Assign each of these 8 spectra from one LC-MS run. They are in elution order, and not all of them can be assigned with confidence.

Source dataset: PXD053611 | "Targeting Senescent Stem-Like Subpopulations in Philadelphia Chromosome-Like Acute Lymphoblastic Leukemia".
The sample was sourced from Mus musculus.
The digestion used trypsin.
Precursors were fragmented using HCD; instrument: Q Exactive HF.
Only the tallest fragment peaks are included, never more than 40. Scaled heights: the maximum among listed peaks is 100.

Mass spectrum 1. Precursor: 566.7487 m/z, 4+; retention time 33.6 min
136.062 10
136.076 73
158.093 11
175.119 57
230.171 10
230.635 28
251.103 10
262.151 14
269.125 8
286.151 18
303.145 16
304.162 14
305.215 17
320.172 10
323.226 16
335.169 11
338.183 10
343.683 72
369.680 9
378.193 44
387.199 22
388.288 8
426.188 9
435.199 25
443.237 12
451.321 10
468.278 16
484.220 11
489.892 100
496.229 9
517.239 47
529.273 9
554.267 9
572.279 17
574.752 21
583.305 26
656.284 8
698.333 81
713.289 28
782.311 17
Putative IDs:
1. (+304.21)-YDDYRDYDS(+79.97)PERER isolated at M+1 [good]
Matched intensity: 64%; Organism: Mus musculus; Stretches of unproven order: Y4-S9, P10-E11
Fragment annotation:
136.062 10 none
136.076 73 imm. Y
158.093 11 y1-NH3
175.119 57 y1
230.171 10 none
230.635 28 y3^2+
251.103 10 none
262.151 14 none
269.125 8 none
286.151 18 y2-H2O
303.145 16 none
304.162 14 y2
305.215 17 intact tag
320.172 10 internal YR
323.226 16 none
335.169 11 y5-NH3^2+
338.183 10 none
343.683 72 y5^2+
369.680 9 none
378.193 44 y6-H3PO4^2+
387.199 22 none
388.288 8 none
426.188 9 none
435.199 25 internal DYR
443.237 12 y3-NH3
451.321 10 none
468.278 16 b1
484.220 11 none
489.892 100 none
496.229 9 none
517.239 47 y8-H3PO4^2+
529.273 9 none
554.267 9 none
572.279 17 y4-NH3
574.752 21 y9-H3PO4^2+
583.305 26 b2
656.284 8 none
698.333 81 b3
713.289 28 none
782.311 17 none

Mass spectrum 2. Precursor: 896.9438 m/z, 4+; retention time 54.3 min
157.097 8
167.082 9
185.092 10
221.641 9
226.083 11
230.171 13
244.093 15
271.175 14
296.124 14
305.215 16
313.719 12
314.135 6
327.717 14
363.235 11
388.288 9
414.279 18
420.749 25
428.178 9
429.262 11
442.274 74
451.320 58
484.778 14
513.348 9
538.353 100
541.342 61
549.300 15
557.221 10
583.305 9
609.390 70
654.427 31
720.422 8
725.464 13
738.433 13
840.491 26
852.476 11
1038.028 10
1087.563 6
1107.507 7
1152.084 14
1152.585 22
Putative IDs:
1. (+304.21)-HVIAEQEVM(+15.99)ETN(+0.98)QVESIEPSENETSK(+304.21) isolated at M+2 [speculative]
2. (+304.21)-HVIAEQEVM(+15.99)ETNQVESIEPSEN(+0.98)ETSK(+304.21) isolated at M+2 [speculative]
Fragment annotation for the first candidate:
157.097 8 internal PS-CO
167.082 9 internal PS-H2O
185.092 10 internal PS
221.641 9 b1^2+
226.083 11 none
230.171 13 none
244.093 15 internal N(+0.98)Q
271.175 14 b2^2+
296.124 14 internal EPS-H2O
305.215 16 intact tag
313.719 12 none
314.135 6 internal EPS
327.717 14 b3^2+
363.235 11 b4^2+
388.288 9 none
414.279 18 a1
420.749 25 none
428.178 9 internal PSEN
429.262 11 none
442.274 74 b1
451.320 58 y1
484.778 14 none
513.348 9 a2
538.353 100 y2
541.342 61 b2
549.300 15 none
557.221 10 internal PSENE
583.305 9 none
609.390 70 none
654.427 31 b3
720.422 8 none
725.464 13 b4
738.433 13 none
840.491 26 none
852.476 11 none
1038.028 10 none
1087.563 6 none
1107.507 7 none
1152.084 14 none
1152.585 22 none

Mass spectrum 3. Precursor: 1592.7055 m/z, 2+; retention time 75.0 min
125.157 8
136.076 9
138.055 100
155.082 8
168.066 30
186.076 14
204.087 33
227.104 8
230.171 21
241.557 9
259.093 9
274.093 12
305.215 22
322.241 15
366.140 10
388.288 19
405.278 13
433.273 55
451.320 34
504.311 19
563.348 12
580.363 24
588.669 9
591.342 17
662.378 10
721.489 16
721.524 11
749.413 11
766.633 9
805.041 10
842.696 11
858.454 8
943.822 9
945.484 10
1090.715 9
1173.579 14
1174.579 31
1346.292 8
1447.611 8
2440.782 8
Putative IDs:
1. (+304.21)-QASASY(+79.97)DSEEEEEGLPMSYDEK(+304.21) isolated at M+2 [fair]
2. (+304.21)-QASASYDS(+79.97)EEEEEGLPMSYDEK(+304.21) isolated at M+2 [speculative]
Organism: Mus musculus
Fragment annotation for the first candidate:
125.157 8 none
136.076 9 imm. Y
138.055 100 none
155.082 8 none
168.066 30 none
186.076 14 none
204.087 33 none
227.104 8 none
230.171 21 none
241.557 9 none
259.093 9 none
274.093 12 none
305.215 22 intact tag
322.241 15 none
366.140 10 none
388.288 19 none
405.278 13 a1
433.273 55 b1
451.320 34 y1
504.311 19 b2
563.348 12 a3
580.363 24 y2
588.669 9 none
591.342 17 b3
662.378 10 b4
721.489 16 none
721.524 11 none
749.413 11 b5
766.633 9 none
805.041 10 none
842.696 11 none
858.454 8 y4
943.822 9 none
945.484 10 y5
1090.715 9 none
1173.579 14 y7
1174.579 31 y7 M+1
1346.292 8 none
1447.611 8 none
2440.782 8 none

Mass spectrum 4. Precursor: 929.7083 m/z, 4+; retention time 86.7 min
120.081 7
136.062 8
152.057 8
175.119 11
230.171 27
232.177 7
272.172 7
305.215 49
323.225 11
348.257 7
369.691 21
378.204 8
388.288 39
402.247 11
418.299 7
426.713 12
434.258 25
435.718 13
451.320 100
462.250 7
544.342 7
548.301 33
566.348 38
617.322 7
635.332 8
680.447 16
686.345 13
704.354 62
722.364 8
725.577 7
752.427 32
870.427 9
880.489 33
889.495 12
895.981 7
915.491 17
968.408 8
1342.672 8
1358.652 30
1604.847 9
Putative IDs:
1. (+304.21)-ENSS(+79.97)PSVTSANLDHTK(+304.21)PC(+57.02)WYWDK(+304.21) isolated at M+1 [tentative]
2. (+304.21)-ENSSPS(+79.97)VTSANLDHTK(+304.21)PC(+57.02)WYWDK(+304.21) isolated at M+1 [speculative]
3. (+304.21)-ENSSPSVTS(+79.97)ANLDHTK(+304.21)PC(+57.02)WYWDK(+304.21) isolated at M+1 [speculative]
4. (+304.21)-ENSSPSVT(+79.97)SANLDHTK(+304.21)PC(+57.02)WYWDK(+304.21) isolated at M+1 [speculative]
Organism: Mus musculus
Fragment annotation for the first candidate:
120.081 7 none
136.062 8 none
152.057 8 none
175.119 11 none
230.171 27 none
232.177 7 none
272.172 7 none
305.215 49 intact tag
323.225 11 none
348.257 7 none
369.691 21 none
378.204 8 none
388.288 39 none
402.247 11 none
418.299 7 none
426.713 12 none
434.258 25 b1
435.718 13 none
451.320 100 y1
462.250 7 none
544.342 7 none
548.301 33 b2
566.348 38 y2
617.322 7 b3-H2O
635.332 8 b3
680.447 16 none
686.345 13 none
704.354 62 b4-H3PO4
722.364 8 none
725.577 7 none
752.427 32 y3
870.427 9 none
880.489 33 none
889.495 12 none
895.981 7 y8^2+
915.491 17 y4
968.408 8 b6-H2O
1342.672 8 none
1358.652 30 y7
1604.847 9 none

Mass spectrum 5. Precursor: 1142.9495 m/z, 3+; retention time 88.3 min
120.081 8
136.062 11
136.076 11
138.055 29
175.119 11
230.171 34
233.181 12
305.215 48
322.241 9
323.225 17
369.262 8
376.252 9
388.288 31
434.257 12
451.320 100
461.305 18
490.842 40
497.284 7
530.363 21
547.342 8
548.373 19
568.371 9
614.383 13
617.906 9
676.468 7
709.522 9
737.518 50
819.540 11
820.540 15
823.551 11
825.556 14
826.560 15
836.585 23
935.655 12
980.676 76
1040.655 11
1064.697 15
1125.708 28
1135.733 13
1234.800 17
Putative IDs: no reliable match

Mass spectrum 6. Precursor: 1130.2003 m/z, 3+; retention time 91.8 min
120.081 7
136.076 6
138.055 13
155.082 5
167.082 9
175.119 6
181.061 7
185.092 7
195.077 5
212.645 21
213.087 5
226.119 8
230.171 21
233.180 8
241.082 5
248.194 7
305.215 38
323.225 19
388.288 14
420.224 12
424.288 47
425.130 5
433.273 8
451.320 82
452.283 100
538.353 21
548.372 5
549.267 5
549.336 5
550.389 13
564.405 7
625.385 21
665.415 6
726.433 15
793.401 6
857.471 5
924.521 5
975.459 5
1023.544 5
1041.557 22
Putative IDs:
1. (+304.21)-FPPPQELS(+79.97)QDSFGSQ(+0.98)ASSAPSMTSSK(+304.21) isolated at M+1 [speculative]
2. (+304.21)-FPPPQELS(+79.97)Q(+0.98)DSFGSQASSAPSMTSSK(+304.21) isolated at M+1 [speculative]
3. (+304.21)-FPPPQELS(+79.97)QDSFGSQASSAPSMTSSK(+304.21) isolated at M+2 [speculative]
4. (+304.21)-FPPPQ(+0.98)ELS(+79.97)QDSFGSQASSAPSMTSSK(+304.21) isolated at M+1 [speculative]
Fragment annotation for the first candidate:
120.081 7 imm. F
136.076 6 none
138.055 13 none
155.082 5 none
167.082 9 internal PS-H2O
175.119 6 none
181.061 7 none
185.092 7 internal PS
195.077 5 none
212.645 21 none
213.087 5 none
226.119 8 internal PQ
230.171 21 none
233.180 8 none
241.082 5 none
248.194 7 none
305.215 38 intact tag
323.225 19 none
388.288 14 none
420.224 12 internal PPPQ
424.288 47 a1
425.130 5 none
433.273 8 none
451.320 82 y1
452.283 100 b1
538.353 21 y2
548.372 5 none
549.267 5 internal PPPQE
549.336 5 b2
550.389 13 none
564.405 7 none
625.385 21 y3
665.415 6 none
726.433 15 y4
793.401 6 none
857.471 5 y5
924.521 5 none
975.459 5 none
1023.544 5 y7-H2O
1041.557 22 y7

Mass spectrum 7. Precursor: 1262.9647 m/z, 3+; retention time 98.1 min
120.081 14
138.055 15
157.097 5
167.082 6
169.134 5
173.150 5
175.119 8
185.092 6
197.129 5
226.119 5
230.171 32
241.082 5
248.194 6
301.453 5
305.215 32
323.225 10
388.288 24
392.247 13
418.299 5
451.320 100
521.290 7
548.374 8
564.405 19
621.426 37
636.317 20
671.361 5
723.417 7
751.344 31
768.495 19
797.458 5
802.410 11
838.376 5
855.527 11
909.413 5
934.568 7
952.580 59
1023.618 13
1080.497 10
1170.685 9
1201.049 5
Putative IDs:
1. (+304.21)-SEDDSAK(+304.21)FDS(+79.97)NEEDTASVFAPSFGLK(+304.21) isolated at M+1 [fair]
2. (+304.21)-SEDDSAK(+304.21)FDSNEEDTAS(+79.97)VFAPSFGLK(+304.21) isolated at M+1 [speculative]
3. (+304.21)-SEDDSAK(+304.21)FDSNEEDT(+79.97)ASVFAPSFGLK(+304.21) isolated at M+1 [speculative]
Organism: Mus musculus
Fragment annotation for the first candidate:
120.081 14 imm. F
138.055 15 none
157.097 5 internal PS-CO
167.082 6 internal PS-H2O
169.134 5 none
173.150 5 none
175.119 8 none
185.092 6 internal PS
197.129 5 none
226.119 5 none
230.171 32 none
241.082 5 none
248.194 6 none
301.453 5 none
305.215 32 intact tag
323.225 10 none
388.288 24 none
392.247 13 b1
418.299 5 none
451.320 100 y1
521.290 7 b2
548.374 8 none
564.405 19 y2
621.426 37 y3
636.317 20 b3
671.361 5 b7^2+
723.417 7 none
751.344 31 b4
768.495 19 y4
797.458 5 none
802.410 11 b9^2+
838.376 5 b5
855.527 11 y5
909.413 5 b6
934.568 7 y6-H2O
952.580 59 y6
1023.618 13 y7
1080.497 10 b14-H3PO4^2+
1170.685 9 y8
1201.049 5 none

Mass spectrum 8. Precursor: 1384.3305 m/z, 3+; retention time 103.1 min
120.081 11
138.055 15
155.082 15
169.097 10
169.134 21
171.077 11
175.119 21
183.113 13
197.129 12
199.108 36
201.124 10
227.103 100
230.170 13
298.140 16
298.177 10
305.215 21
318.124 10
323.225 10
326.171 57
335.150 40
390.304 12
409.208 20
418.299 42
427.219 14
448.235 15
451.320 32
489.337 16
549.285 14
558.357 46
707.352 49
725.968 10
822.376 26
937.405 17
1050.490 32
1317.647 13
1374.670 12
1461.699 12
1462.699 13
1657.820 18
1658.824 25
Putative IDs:
1. (+304.21)-LAS(+79.97)PSGSTSSGLEVVAPEVTS(+79.97)APVSGPGILDDSATIC(+57.02)R isolated at M+2 [speculative]
2. (+304.21)-LAS(+79.97)PSGSTSSGLEVVAPEVT(+79.97)SAPVSGPGILDDSATIC(+57.02)R isolated at M+2 [speculative]
3. (+304.21)-LAS(+79.97)PSGSTSS(+79.97)GLEVVAPEVTSAPVSGPGILDDSATIC(+57.02)R isolated at M+2 [speculative]
4. (+304.21)-LAS(+79.97)PSGSTS(+79.97)SGLEVVAPEVTSAPVSGPGILDDSATIC(+57.02)R isolated at M+2 [speculative]
Fragment annotation for the first candidate:
120.081 11 none
138.055 15 none
155.082 15 internal GP
169.097 10 internal AP
169.134 21 internal PV-CO
171.077 11 none
175.119 21 y1
183.113 13 internal VT-H2O
197.129 12 internal PV
199.108 36 internal PE-CO
201.124 10 internal VT
227.103 100 internal PE
230.170 13 none
298.140 16 internal APE
298.177 10 none
305.215 21 intact tag
318.124 10 y2-NH3
323.225 10 none
326.171 57 internal PEV
335.150 40 y2
390.304 12 a1
409.208 20 none
418.299 42 b1
427.219 14 internal PEVT
448.235 15 y3
451.320 32 none
489.337 16 b2
549.285 14 y4
558.357 46 b3-H3PO4
707.352 49 y6
725.968 10 none
822.376 26 y7
937.405 17 y8
1050.490 32 y9
1317.647 13 y12
1374.670 12 y13
1461.699 12 y14
1462.699 13 y14 M+1
1657.820 18 none
1658.824 25 none